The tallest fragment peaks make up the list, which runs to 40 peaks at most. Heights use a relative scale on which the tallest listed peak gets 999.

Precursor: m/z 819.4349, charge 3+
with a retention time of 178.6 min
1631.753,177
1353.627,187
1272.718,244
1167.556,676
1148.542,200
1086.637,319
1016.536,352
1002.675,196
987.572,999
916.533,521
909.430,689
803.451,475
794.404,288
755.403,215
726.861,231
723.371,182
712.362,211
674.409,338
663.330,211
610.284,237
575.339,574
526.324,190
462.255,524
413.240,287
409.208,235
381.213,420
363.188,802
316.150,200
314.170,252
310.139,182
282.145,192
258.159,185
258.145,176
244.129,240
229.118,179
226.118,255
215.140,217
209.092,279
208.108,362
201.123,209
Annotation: y3 363.188; y4 462.255; y5 575.339; y6 674.409; y7 803.451; y8 916.533; y9 987.572; y10 1086.637; y11 1272.718; b2 226.118; y2-H2O 258.145; b2-H2O 208.108; b2-NH3 209.092; b3-NH3 310.139; b4-NH3 409.208; b6-H2O 610.284; b7-H2O 723.371; b8-H2O 794.404; b9-H2O 909.430; b11-NH3 1167.556; b12-NH3 1353.627; b13-NH3^2+ 726.861; int TV 201.123; int DL 229.118; int DK 244.129; int ALE 314.170; int SDL 316.150; int VALE 413.240
Best match: QPTVSDLADKEWVALEVIVSEK
Confidence: 0.90
Monoisotopic mass: 2455.2846 Da; Matched intensity: 79%; Protein: ATP phosphoribosyltransferase (hisG, Q8KB10); Protein positions: 245-266; Species: Chlorobaculum tepidum; Observed mass: 2455.283 Da; Order taken from the database: Q1-P2, T3-E11, S20-K22

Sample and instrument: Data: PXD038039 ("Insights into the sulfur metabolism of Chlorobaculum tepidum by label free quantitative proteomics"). This one is from Chlorobaculum tepidum TLS. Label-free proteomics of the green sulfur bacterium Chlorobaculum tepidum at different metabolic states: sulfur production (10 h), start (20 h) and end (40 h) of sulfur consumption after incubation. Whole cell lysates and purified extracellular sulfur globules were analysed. Digested with trypsin. Fragment ions were generated by HCD.